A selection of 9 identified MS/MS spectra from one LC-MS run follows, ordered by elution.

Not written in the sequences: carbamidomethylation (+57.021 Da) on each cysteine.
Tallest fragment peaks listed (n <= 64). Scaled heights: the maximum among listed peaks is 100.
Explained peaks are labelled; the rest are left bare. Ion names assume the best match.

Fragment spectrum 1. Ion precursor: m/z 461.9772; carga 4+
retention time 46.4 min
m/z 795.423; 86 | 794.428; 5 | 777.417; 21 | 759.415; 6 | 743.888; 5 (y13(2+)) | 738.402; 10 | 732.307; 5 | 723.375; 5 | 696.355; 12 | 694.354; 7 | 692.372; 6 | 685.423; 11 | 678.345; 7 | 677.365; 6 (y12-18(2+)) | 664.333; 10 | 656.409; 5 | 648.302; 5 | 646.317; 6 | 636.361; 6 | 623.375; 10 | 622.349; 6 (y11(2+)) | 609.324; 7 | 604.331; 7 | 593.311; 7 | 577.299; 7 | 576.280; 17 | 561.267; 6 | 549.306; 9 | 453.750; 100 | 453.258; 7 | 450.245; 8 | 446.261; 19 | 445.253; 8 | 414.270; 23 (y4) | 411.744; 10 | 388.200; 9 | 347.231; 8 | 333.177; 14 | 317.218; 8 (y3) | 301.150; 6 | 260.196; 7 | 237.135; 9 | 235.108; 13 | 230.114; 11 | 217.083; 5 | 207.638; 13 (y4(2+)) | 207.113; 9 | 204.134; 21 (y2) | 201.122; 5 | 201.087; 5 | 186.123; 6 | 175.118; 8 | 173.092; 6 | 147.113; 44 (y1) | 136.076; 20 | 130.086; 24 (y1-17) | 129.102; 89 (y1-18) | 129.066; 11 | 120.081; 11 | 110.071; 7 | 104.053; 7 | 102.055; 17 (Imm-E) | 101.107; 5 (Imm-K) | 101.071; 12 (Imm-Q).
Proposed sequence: NDEDQDDKTKELPLGK, very likely
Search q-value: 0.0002
Neutral mass: 1843.880 Da
Looks chimeric with: KGDYLSLK, 2+, precursor 462.26. Ions: b2 at 186.123 | y2 at 260.196 | b3 at 301.150 | y3 at 347.231 | b5 at 577.299 | y5 at 623.375 | b6 at 664.333 | y6 at 738.402 | b7 at 777.417 | y7 at 795.423

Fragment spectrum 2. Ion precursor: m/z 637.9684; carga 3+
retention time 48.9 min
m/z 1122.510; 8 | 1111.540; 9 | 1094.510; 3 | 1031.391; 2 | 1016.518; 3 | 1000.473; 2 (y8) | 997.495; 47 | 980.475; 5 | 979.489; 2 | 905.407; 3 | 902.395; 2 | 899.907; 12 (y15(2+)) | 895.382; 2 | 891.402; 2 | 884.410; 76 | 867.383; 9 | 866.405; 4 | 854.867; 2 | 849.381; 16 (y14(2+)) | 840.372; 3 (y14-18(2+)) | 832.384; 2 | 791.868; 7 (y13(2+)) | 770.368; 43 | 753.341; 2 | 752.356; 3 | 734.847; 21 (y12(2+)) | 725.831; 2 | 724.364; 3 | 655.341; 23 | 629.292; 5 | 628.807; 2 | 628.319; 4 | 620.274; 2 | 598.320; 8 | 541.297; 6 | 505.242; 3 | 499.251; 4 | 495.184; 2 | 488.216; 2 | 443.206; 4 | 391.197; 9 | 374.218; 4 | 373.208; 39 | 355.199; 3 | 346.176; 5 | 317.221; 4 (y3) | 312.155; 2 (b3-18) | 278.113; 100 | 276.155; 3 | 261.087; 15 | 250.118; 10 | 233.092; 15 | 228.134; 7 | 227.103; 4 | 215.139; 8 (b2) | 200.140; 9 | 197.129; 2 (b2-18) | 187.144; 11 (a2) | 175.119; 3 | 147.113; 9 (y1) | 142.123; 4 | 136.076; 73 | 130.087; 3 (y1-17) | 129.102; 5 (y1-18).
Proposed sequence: LTDNPEEIDCRHDGIK, very likely
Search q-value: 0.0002
Neutral mass: 1910.883 Da

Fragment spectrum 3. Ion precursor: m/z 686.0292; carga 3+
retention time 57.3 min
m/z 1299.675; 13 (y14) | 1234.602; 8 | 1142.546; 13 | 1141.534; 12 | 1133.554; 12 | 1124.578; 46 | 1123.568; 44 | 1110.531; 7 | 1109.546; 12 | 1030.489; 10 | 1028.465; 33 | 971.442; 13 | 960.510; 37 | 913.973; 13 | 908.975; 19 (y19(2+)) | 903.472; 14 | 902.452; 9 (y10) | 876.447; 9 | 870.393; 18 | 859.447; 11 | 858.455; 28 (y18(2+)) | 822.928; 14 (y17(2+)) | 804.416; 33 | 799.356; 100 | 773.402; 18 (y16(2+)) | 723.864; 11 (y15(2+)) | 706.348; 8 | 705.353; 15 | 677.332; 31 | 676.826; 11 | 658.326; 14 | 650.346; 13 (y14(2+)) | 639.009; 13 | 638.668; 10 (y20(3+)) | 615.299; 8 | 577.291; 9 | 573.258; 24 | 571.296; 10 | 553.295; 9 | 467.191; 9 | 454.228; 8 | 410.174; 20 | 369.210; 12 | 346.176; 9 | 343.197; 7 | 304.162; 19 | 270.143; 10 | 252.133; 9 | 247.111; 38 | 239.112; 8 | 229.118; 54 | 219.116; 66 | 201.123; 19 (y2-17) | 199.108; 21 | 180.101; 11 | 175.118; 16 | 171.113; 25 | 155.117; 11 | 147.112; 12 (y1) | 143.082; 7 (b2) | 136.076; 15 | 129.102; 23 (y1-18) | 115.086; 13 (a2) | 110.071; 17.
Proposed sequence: AAPTAVVM(+15.99)PATKGEAAEGGLAK, very likely
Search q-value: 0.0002
Neutral mass: 2055.066 Da
Looks chimeric with: M(+15.99)VYGVVQTETAR, 2+, precursor 685.34. Ions: y1 at 175.118 | b2 at 247.111 | b3 at 410.174 | b4 at 467.191 | y5 at 577.291 | y6 at 705.353 | y7 at 804.416 | y9 at 960.510 | y10 at 1123.568

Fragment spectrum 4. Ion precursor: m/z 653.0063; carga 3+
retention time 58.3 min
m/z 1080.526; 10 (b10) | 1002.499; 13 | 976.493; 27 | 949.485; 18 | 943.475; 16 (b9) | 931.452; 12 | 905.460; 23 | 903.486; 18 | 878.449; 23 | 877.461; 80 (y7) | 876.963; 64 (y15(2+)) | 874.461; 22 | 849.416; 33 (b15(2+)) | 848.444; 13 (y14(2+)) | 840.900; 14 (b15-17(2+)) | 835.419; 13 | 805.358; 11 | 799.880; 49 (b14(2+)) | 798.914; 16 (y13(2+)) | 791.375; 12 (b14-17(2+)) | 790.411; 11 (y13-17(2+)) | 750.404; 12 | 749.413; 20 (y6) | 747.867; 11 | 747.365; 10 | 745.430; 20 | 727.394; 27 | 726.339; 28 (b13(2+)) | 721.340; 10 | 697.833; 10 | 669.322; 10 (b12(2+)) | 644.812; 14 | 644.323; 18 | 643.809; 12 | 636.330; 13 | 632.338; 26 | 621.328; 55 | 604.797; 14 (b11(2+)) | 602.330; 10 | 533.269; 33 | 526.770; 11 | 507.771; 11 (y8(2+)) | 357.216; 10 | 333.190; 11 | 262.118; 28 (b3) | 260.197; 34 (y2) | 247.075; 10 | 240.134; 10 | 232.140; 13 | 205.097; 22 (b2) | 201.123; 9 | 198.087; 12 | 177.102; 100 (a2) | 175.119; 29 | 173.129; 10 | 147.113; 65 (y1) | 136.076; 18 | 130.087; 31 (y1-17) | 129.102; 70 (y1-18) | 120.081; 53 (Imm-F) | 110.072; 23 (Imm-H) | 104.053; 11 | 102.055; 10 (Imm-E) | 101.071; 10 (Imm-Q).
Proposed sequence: GFGVQRPSNHQENFVIK, near certain
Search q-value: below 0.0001
Neutral mass: 1955.997 Da

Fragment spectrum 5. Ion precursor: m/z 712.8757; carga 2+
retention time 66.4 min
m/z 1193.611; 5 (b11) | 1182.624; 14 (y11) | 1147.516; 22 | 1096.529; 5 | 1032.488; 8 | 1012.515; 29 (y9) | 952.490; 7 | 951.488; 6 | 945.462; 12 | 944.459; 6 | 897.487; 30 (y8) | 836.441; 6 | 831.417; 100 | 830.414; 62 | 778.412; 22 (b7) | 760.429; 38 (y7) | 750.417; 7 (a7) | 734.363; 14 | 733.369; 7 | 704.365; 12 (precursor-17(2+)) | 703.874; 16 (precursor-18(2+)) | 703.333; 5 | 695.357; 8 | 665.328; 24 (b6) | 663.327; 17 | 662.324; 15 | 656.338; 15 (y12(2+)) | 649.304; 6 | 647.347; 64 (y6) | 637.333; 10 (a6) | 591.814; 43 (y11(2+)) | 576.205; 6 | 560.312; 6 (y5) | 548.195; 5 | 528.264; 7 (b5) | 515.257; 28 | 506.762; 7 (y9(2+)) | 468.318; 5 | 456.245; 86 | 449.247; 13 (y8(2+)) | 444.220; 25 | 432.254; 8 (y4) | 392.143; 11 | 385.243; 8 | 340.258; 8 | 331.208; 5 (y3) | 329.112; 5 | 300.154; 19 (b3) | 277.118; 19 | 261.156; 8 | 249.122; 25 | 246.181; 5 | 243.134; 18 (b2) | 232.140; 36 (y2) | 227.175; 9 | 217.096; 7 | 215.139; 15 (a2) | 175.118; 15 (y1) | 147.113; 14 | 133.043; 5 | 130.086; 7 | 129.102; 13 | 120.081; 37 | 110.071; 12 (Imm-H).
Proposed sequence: LEGLDHISQTVGR, near certain
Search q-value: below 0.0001
Neutral mass: 1423.737 Da
Looks chimeric with: FEDSNPAFAPDGR, 2+, precursor 711.81. Ions: b2 at 277.118 | b3 at 392.143 | y4 at 444.220 | y5 at 515.257 | y6 at 662.324 | y8 at 830.414 | y9 at 944.459

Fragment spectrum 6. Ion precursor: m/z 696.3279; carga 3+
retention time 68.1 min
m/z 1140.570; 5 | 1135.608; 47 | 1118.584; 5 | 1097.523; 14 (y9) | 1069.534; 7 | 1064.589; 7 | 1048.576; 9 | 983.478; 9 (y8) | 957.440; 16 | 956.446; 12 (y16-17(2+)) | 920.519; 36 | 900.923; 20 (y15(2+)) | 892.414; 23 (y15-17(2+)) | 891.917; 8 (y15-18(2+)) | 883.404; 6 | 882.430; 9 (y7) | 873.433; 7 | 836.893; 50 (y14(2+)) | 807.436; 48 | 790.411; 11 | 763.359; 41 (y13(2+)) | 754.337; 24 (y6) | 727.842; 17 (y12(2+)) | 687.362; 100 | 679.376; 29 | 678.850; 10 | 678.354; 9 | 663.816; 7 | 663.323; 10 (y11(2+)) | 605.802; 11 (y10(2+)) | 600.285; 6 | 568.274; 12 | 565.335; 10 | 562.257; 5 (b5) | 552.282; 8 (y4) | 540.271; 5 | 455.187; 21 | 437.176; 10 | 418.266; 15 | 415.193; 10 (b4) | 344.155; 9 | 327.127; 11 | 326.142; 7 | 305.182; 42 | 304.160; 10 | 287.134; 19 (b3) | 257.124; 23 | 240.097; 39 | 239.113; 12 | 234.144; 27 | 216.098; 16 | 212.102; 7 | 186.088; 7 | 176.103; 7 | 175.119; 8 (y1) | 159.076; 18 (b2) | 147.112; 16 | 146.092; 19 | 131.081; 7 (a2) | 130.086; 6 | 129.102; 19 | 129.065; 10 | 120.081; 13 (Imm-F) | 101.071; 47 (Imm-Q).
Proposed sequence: TGQQFAEDLNTKSDEFTR, near certain
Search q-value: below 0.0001
Neutral mass: 2085.962 Da
Looks chimeric with: QQSQIQNFIASK, 2+, precursor 696.37. Ions: y1 at 147.112 | y2 at 234.144 | b2 at 257.124 | y3 at 305.182 | b3 at 344.155 | y4 at 418.266 | y5 at 565.335 | y6 at 679.376 | y7 at 807.436 | y8 at 920.519 | y9 at 1048.576 | y10 at 1135.608

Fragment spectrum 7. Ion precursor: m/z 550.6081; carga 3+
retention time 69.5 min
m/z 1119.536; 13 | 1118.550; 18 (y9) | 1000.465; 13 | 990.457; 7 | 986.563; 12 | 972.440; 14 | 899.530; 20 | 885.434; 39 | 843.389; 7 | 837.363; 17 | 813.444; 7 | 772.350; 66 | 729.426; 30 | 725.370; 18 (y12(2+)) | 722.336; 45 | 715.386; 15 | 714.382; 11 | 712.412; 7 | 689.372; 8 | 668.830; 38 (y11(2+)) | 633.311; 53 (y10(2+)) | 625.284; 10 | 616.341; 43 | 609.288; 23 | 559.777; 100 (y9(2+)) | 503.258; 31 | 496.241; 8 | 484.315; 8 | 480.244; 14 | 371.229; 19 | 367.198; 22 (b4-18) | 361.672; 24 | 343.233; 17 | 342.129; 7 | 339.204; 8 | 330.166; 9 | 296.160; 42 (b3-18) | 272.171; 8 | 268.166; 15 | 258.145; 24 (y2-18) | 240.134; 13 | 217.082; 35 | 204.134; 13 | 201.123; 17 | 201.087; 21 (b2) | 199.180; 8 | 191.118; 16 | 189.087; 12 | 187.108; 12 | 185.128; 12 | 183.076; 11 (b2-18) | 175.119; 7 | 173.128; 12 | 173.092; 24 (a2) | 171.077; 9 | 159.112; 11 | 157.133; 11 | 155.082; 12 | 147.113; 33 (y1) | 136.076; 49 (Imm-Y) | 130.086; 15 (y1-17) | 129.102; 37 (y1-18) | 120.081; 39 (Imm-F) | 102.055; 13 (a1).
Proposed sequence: EALAFPERPEAYEK, very likely
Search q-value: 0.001
Neutral mass: 1648.802 Da
Looks chimeric with: LSGLIIGQNGK, 2+, precursor 550.33. Ions: b2 at 201.123 | y2 at 204.134 | b4 at 371.229 | b5 at 484.315 | y5 at 503.258 | y6 at 616.341 | y7 at 729.426 | y9 at 899.530 | y10 at 986.563

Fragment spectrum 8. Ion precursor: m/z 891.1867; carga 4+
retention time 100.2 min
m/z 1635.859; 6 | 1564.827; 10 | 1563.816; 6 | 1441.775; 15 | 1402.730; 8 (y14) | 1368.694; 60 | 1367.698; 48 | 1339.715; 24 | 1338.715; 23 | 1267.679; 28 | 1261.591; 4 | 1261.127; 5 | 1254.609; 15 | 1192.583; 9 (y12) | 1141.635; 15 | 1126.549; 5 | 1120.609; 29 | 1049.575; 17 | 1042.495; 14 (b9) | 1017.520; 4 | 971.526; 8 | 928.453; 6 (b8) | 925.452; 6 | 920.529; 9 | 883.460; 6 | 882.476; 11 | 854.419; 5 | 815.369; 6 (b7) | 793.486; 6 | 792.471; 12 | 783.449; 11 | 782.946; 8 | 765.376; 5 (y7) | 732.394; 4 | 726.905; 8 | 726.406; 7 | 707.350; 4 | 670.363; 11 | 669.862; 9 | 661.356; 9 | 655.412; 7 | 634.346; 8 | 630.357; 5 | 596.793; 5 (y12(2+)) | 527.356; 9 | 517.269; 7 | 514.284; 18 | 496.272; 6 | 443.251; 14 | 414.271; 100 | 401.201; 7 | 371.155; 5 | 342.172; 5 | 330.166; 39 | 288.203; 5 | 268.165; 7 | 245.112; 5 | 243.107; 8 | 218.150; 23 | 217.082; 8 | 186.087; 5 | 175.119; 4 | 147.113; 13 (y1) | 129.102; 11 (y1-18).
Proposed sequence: YIHDQGTINPSADANWTFKPLPGTTATFESGPK, very likely
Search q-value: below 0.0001
Neutral mass: 3560.718 Da
Looks chimeric with: NAGVTAQGLNQVINDIR, 2+, precursor 891.98. Ions: y1 at 175.119 | b2 at 186.087 | b3 at 243.107 | y2 at 288.203 | y4 at 517.269 | y5 at 630.357 | y8 at 971.526 | y10 at 1141.635 | y13 at 1441.775

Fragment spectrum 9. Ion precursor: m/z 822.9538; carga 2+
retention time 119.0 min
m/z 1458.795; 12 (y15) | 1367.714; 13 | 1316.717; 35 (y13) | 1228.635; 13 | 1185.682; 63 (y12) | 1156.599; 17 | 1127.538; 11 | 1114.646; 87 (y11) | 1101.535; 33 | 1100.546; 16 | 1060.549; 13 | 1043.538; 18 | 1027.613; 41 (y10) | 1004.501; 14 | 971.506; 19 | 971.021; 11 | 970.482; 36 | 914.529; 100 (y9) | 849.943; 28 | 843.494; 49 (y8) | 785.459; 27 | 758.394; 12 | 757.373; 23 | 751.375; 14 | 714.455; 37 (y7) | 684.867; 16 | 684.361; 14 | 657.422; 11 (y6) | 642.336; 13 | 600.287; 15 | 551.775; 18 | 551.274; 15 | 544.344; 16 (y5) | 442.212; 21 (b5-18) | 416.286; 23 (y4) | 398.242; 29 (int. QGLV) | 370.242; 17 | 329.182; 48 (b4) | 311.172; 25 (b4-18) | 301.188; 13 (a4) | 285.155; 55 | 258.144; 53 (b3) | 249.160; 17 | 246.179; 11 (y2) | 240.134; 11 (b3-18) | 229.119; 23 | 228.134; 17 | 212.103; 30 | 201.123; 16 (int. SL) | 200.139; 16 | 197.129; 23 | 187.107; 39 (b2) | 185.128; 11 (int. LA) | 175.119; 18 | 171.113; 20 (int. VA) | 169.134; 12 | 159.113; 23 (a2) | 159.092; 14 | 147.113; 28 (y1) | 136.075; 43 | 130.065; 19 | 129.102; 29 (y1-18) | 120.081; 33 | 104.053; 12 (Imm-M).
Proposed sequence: SVAAMASLAEGIQGLVK, near certain
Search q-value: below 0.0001
Neutral mass: 1643.893 Da

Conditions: Digest: trypsin. Fragmentation: HCD; instrument: Orbitrap Exploris 480.